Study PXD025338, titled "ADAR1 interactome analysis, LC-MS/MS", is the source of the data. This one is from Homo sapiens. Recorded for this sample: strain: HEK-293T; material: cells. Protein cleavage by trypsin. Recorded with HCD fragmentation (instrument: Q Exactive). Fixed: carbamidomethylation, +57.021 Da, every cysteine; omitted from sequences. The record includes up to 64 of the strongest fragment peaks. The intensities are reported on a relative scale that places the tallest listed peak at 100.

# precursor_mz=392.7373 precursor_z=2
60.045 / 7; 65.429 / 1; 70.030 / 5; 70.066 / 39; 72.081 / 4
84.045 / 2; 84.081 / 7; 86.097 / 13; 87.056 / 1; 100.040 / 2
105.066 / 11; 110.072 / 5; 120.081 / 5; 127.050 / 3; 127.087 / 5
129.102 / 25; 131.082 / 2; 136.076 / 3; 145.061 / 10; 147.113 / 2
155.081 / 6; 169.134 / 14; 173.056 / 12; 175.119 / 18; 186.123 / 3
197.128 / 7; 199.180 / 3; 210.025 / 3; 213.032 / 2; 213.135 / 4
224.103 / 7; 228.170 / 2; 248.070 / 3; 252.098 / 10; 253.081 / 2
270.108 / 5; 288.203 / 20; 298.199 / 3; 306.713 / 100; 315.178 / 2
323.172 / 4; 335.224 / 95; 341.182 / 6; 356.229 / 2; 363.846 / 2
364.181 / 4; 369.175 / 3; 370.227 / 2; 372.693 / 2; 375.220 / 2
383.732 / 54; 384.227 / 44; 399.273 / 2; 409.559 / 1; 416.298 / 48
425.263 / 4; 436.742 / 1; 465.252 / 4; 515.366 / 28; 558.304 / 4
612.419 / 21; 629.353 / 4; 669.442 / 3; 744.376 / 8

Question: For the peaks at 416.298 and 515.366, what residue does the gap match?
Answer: Delta = 99.068; match: valine (V) (residue mass 99.068).

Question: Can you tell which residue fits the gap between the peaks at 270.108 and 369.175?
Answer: The difference is 99.067, which corresponds to valine (V), residue mass 99.068.

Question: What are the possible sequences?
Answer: N(deam)GPVKLR (confidence 0.99)

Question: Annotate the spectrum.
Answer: 175.12 y1, 288.20 y2, 416.30 y3, 515.37 y4, 612.42 y5, 306.71 y5++, 669.44 y6, 335.22 y6++, 173.06 b2, 270.11 b3, 369.18 b4, 399.27 y3-NH3, 298.20 y5-NH3++, 252.10 b3-H2O, 253.08 b3-NH3, 145.06 a2, 341.18 a4, 383.73 precursor-H2O++, 384.23 precursor-NH3++, 127.09 int(GP-CO), 155.08 int(GP), 169.13 int(PV-CO), 197.13 int(PV), 228.17 int(VK), 70.07 P immonium, 72.08 V immonium, 84.08 K-NH3 immonium, 86.10 L/I immonium

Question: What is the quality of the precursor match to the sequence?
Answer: The mass error is -0.3 ppm, as the calculated m/z is 392.7374.

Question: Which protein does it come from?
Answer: E3 ubiquitin-protein ligase SMURF2 (SMURF2, Q9HAU4), residues 9 to 15.